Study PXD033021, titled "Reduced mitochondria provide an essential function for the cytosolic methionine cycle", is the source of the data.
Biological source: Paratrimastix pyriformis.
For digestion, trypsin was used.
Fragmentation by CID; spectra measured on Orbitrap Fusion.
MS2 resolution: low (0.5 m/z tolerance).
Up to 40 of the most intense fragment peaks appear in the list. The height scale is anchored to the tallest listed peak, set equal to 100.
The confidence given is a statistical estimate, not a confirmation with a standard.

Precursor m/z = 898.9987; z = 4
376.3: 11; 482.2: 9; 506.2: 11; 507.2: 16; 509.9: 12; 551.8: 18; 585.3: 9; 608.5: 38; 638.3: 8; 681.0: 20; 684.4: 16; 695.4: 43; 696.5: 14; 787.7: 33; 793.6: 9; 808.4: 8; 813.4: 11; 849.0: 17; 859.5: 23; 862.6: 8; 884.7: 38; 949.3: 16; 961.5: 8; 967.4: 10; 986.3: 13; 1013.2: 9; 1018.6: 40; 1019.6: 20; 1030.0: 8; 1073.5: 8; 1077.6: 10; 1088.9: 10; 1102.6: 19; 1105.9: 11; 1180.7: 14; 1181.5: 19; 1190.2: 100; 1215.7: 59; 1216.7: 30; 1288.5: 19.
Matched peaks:
- y1, 376.3
- y2, 507.2
- y3, 638.3
- y4, 695.4
- y5, 808.4
- y7, 1018.6
- y7²⁺, 509.9
- y16²⁺, 949.3
- y17²⁺, 1013.2
- y18²⁺, 1077.6
- y19²⁺, 1105.9
- b4, 585.3
- b5, 684.4
- b6, 813.4
- b9, 1215.7
- b9²⁺, 608.5
- b15²⁺, 884.7
- b19²⁺, 1088.9
- b23²⁺, 1288.5
- y21-H2O²⁺, 1180.7
- b18-H2O²⁺, 1030.0
- b8 or y8-NH3, 1102.6
- y4 13C, 696.5
- y7 13C, 1019.6
- b9 13C, 1216.7
Likeliest peptide: [TMT6plex]-GAQVVEC[Carbamidomethyl]ELPAGQQAPLVVLGQTPLLGMMK[TMT6plex]
Posterior probability: 99%
Modified residues: a TMT 6/10/11-plex tag on the N-terminus, carbamidomethylation on C7 and a TMT 6/10/11-plex tag on K30
Chemical formula: C153[13C]8H272N38[15N]2O45S3
Theoretical neutral mass: 3591.9596 Da
Intensity explained: 61%
Backbone bonds with an ion: 16 of 29
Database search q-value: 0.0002
Protein match: Narbonolide/10-deoxymethynolide synthase PikA1 (PAPYR_8948, A0ABQ8U9J5)
Measured neutral mass: 3591.966 Da